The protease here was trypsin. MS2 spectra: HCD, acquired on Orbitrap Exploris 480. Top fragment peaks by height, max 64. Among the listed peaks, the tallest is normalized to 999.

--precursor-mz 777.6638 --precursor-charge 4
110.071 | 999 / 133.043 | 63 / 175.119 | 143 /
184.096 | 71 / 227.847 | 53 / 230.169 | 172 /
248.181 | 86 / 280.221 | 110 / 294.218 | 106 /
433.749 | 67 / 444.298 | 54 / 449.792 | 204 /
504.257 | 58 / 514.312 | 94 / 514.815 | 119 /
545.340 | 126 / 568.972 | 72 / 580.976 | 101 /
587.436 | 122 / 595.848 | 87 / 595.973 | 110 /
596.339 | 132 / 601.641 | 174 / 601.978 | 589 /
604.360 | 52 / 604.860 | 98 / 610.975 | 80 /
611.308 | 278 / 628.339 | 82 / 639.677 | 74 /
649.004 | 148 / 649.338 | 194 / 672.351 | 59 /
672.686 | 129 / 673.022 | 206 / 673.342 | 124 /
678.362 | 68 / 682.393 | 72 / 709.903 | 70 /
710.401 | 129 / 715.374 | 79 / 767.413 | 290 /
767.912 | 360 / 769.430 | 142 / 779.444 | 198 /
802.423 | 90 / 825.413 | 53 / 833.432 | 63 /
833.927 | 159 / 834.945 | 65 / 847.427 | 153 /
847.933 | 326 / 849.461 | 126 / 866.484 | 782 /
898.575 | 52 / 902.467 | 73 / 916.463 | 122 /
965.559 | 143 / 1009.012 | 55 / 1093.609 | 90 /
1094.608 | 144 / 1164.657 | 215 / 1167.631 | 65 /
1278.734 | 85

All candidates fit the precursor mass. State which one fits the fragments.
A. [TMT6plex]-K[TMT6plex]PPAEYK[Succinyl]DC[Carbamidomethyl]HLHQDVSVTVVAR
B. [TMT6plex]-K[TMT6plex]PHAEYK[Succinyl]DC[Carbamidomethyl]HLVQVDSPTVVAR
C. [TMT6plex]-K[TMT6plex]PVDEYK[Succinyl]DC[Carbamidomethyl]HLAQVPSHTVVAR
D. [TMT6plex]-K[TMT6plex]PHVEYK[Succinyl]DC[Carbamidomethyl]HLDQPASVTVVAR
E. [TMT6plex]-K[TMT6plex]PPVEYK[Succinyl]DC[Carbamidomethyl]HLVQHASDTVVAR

The answer is [TMT6plex]-K[TMT6plex]PVDEYK[Succinyl]DC[Carbamidomethyl]HLAQVPSHTVVAR, option C. Ion matches (b and y): 5 for A, 5 for B, 21 for C, 5 for D and 5 for E.

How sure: 0.90
Peaks accounted for:
110.071,imm(H)
133.043,imm(C(cam))
175.119,y1
230.169,whole tag
294.218,b1 2+
433.749,y8 2+
444.298,y4
449.792,b4 2+
514.312,b5 2+
514.815,b5 2+ 13C
545.340,y5
587.436,b1
595.848,b6 2+
610.975,b10 3+
672.351,b12 3+
672.686,b12 3+ 13C
673.022,b12 3+ 13C2
682.393,y6
709.903,b7 2+
767.413,b8 2+
767.912,b8 2+ 13C
769.430,y7
847.427,b9 2+
849.461,y8-NH3
866.484,y8
898.575,b4
965.559,y9
1093.609,y10
1164.657,y11